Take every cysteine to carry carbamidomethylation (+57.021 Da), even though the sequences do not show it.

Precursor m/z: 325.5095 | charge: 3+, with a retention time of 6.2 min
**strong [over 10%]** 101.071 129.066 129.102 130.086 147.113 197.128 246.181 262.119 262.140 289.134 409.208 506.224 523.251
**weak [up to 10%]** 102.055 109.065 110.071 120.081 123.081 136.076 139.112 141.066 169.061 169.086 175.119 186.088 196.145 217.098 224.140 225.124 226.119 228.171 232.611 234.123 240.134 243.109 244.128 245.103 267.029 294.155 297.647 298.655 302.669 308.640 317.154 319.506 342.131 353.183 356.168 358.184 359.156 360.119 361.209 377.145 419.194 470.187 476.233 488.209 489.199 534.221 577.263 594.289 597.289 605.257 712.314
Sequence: QLEKDDVK
Confidence: near certain
Modifications: none; Intensity explained: 41%; Cleavages seen: 5 of 7; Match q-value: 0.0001; Neutral mass: 973.507 Da; Order not fixed by the main ion series: Q1-E3
Ion assignments: 101.071: a1, 102.055: imm E, 129.102: y1-H2O, 130.086: y1-NH3, 147.113: y1, 224.140: b2-H2O, 225.124: b2-NH3, 228.171: y2-H2O, 246.181: y2, 294.155: y5-NH3^2, 298.655: b5-H2O^2, 302.669: y5^2, 319.506: precursor-H2O^3, 353.183: b3-H2O, 356.168: b6-H2O^2, 358.184: y6-H2O^2, 359.156: internal KDD, 361.209: y3, 476.233: y4, 597.289: b5-NH3, 712.314: b6-NH3

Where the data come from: The digesting enzyme was trypsin. Fragmentation was carried out by HCD, with Orbitrap Exploris 480 as the instrument.